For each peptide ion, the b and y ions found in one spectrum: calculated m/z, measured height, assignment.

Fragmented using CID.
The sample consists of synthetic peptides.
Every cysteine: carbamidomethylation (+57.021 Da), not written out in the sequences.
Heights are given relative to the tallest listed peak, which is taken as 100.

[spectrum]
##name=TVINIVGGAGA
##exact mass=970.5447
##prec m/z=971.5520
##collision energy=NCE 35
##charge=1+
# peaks
431.225 ; intensité 4 <y6>
541.334 ; intensité 7 <b5>
640.403 ; intensité 21 <b6>
658.352 ; intensité 10 <y8>
697.424 ; intensité 8 <b7>
754.446 ; intensité 11 <b8>
771.436 ; intensité 14 <y9>
825.483 ; intensité 100 <b9>
870.504 ; intensité 2 <y10>
882.504 ; intensité 31 <b10>

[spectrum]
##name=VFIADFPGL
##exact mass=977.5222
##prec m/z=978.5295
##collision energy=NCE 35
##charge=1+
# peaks
286.176 ; intensité 3 <y3>
360.228 ; intensité 1 <b3>
431.265 ; intensité 1 <b4>
433.245 ; intensité 11 <y4>
546.292 ; intensité 7 <b5>
548.271 ; intensité 3 <y5>
619.309 ; intensité 4 <y6>
693.361 ; intensité 100 <b6>
732.393 ; intensité 7 <y7>
790.413 ; intensité 6 <b7>
847.435 ; intensité 7 <b8>

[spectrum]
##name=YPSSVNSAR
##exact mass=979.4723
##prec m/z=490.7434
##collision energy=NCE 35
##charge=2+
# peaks
175.119 ; intensité 3 <y1>
246.156 ; intensité 2 <y2>
261.123 ; intensité 20 <b2>
333.188 ; intensité 2 <y3>
348.155 ; intensité 4 <b3>
360.685 ; intensité 3 <y7²⁺>
409.212 ; intensité 100 <y8²⁺>
435.187 ; intensité 2 <b4>
447.231 ; intensité 22 <y4>
534.256 ; intensité 3 <b5>
546.299 ; intensité 12 <y5>
633.331 ; intensité 14 <y6>
648.299 ; intensité 1 <b6>
720.363 ; intensité 48 <y7>
735.331 ; intensité 2 <b7>
806.368 ; intensité 4 <b8>
817.416 ; intensité 8 <y8>

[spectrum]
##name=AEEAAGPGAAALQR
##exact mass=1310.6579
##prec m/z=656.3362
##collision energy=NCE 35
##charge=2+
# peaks
201.087 ; intensité 5 <b2>
303.178 ; intensité 7 <y2>
330.130 ; intensité 12 <b3>
343.701 ; intensité 1 <y7²⁺>
392.227 ; intensité 2 <y8²⁺>
401.167 ; intensité 10 <b4>
416.262 ; intensité 10 <y3>
420.738 ; intensité 2 <y9²⁺>
456.257 ; intensité 2 <y10²⁺>
472.204 ; intensité 25 <b5>
487.299 ; intensité 19 <y4>
491.775 ; intensité 4 <y11²⁺>
529.225 ; intensité 25 <b6>
556.296 ; intensité 14 <y12²⁺>
558.336 ; intensité 26 <y5>
626.278 ; intensité 2 <b7>
629.373 ; intensité 6 <y6>
683.299 ; intensité 2 <b8>
686.394 ; intensité 3 <y7>
754.337 ; intensité 13 <b9>
783.447 ; intensité 78 <y8>
825.374 ; intensité 11 <b10>
840.469 ; intensité 100 <y9>
896.411 ; intensité 7 <b11>
911.506 ; intensité 30 <y10>
982.543 ; intensité 10 <y11>
1009.495 ; intensité 7 <b12>
1111.585 ; intensité 2 <y12>
1137.553 ; intensité 6 <b13>

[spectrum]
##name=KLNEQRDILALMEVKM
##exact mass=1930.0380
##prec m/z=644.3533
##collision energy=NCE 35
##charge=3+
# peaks
278.153 ; intensité 7 <y2>
377.222 ; intensité 11 <y3>
385.219 ; intensité 1 <b6²⁺>
411.217 ; intensité 1 <y7²⁺>
442.733 ; intensité 8 <b7²⁺>
467.759 ; intensité 3 <y8²⁺>
485.272 ; intensité 4 <b4>
499.275 ; intensité 6 <b8²⁺>
506.264 ; intensité 3 <y4>
524.301 ; intensité 1 <y9²⁺>
555.817 ; intensité 8 <b9²⁺>
581.814 ; intensité 3 <y10²⁺>
591.336 ; intensité 9 <b10²⁺>
613.330 ; intensité 14 <b5>
637.305 ; intensité 3 <y5>
647.878 ; intensité 3 <b11²⁺>
713.398 ; intensité 19 <b12²⁺>
723.894 ; intensité 12 <y12²⁺>
750.389 ; intensité 5 <y6>
769.432 ; intensité 11 <b6>
777.919 ; intensité 100 <b13²⁺>
788.415 ; intensité 7 <y13²⁺>
821.426 ; intensité 8 <y7>
827.453 ; intensité 74 <b14²⁺>
845.437 ; intensité 15 <y14²⁺>
884.458 ; intensité 7 <b7>
891.501 ; intensité 30 <b15²⁺>
901.979 ; intensité 28 <y15²⁺>
934.510 ; intensité 3 <y8>
997.543 ; intensité 3 <b8>
1047.594 ; intensité 2 <y9>
1110.627 ; intensité 2 <b9>
1181.664 ; intensité 1 <b10>
1294.748 ; intensité 2 <b11>

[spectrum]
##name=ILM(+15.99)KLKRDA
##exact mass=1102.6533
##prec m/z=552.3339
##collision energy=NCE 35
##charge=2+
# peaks
227.175 ; intensité 7 <b2>
361.183 ; intensité 16 <y3>
365.732 ; intensité 4 <y6²⁺>
372.246 ; intensité 2 <b6²⁺>
374.211 ; intensité 7 <b3>
439.250 ; intensité 60 <y7²⁺>
450.297 ; intensité 16 <b7²⁺>
489.278 ; intensité 25 <y4>
495.792 ; intensité 33 <y8²⁺>
502.306 ; intensité 6 <b4>
507.810 ; intensité 100 <b8²⁺>
602.362 ; intensité 35 <y5>
615.390 ; intensité 10 <b5>
730.457 ; intensité 30 <y6>
743.485 ; intensité 4 <b6>
877.492 ; intensité 14 <y7>

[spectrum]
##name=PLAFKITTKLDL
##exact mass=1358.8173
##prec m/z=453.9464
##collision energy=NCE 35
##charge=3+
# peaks
132.102 ; intensité 1 <y1>
211.144 ; intensité 9 <b2>
247.129 ; intensité 2 <y2>
279.176 ; intensité 1 <b5²⁺>
282.181 ; intensité 4 <b3>
295.181 ; intensité 1 <y5²⁺>
335.718 ; intensité 12 <b6²⁺>
345.705 ; intensité 1 <y6²⁺>
360.213 ; intensité 2 <y3>
386.242 ; intensité 5 <b7²⁺>
402.247 ; intensité 8 <y7²⁺>
429.250 ; intensité 9 <b4>
466.295 ; intensité 3 <y8²⁺>
488.308 ; intensité 2 <y4>
500.813 ; intensité 3 <b9²⁺>
539.829 ; intensité 7 <y9²⁺>
557.345 ; intensité 20 <b5>
575.348 ; intensité 100 <y10²⁺>
589.356 ; intensité 11 <y5>
614.869 ; intensité 18 <b11²⁺>
631.890 ; intensité 40 <y11²⁺>
690.403 ; intensité 24 <y6>
803.487 ; intensité 6 <y7>

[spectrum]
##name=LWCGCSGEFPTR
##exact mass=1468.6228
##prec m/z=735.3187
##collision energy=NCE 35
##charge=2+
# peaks
276.167 ; intensité 2 <y2>
300.171 ; intensité 29 <b2>
373.219 ; intensité 55 <y3>
460.201 ; intensité 21 <b3>
517.223 ; intensité 4 <b4>
520.288 ; intensité 51 <y4>
585.737 ; intensité 68 <y10²⁺>
649.330 ; intensité 13 <y5>
677.253 ; intensité 10 <b5>
678.777 ; intensité 23 <y11²⁺>
706.352 ; intensité 28 <y6>
764.285 ; intensité 5 <b6>
793.384 ; intensité 28 <y7>
821.307 ; intensité 3 <b7>
950.349 ; intensité 23 <b8>
953.415 ; intensité 15 <y8>
1010.436 ; intensité 66 <y9>
1097.418 ; intensité 34 <b9>
1170.467 ; intensité 100 <y10>
1194.471 ; intensité 2 <b10>
1295.518 ; intensité 3 <b11>

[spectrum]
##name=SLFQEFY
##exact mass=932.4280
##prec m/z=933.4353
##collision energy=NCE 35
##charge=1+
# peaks
348.192 ; intensité 1 <b3>
458.192 ; intensité 3 <y3>
476.250 ; intensité 5 <b4>
586.251 ; intensité 5 <y4>
605.293 ; intensité 34 <b5>
733.319 ; intensité 14 <y5>
752.361 ; intensité 100 <b6>

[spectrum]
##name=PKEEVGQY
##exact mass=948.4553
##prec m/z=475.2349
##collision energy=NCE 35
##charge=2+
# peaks
182.081 ; intensité 43 <y1>
226.155 ; intensité 19 <b2>
292.158 ; intensité 15 <b5²⁺>
310.140 ; intensité 9 <y2>
320.669 ; intensité 1 <b6²⁺>
355.198 ; intensité 9 <b3>
367.161 ; intensité 41 <y3>
384.698 ; intensité 36 <b7²⁺>
426.709 ; intensité 1 <y7²⁺>
466.230 ; intensité 100 <y4>
484.240 ; intensité 24 <b4>
583.309 ; intensité 100 <b5>
595.272 ; intensité 6 <y5>
640.330 ; intensité 19 <b6>
724.315 ; intensité 12 <y6>
768.389 ; intensité 87 <b7>
852.410 ; intensité 8 <y7>

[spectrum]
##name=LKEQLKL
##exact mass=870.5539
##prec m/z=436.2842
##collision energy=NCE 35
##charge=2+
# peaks
132.102 ; intensité 5 <y1>
242.186 ; intensité 36 <b2>
260.197 ; intensité 12 <y2>
306.689 ; intensité 2 <b5²⁺>
370.737 ; intensité 43 <b6²⁺>
371.229 ; intensité 29 <b3>
373.281 ; intensité 9 <y3>
379.742 ; intensité 87 <y6²⁺>
499.287 ; intensité 9 <b4>
501.340 ; intensité 10 <y4>
612.372 ; intensité 50 <b5>
630.382 ; intensité 100 <y5>
740.466 ; intensité 25 <b6>
758.477 ; intensité 16 <y6>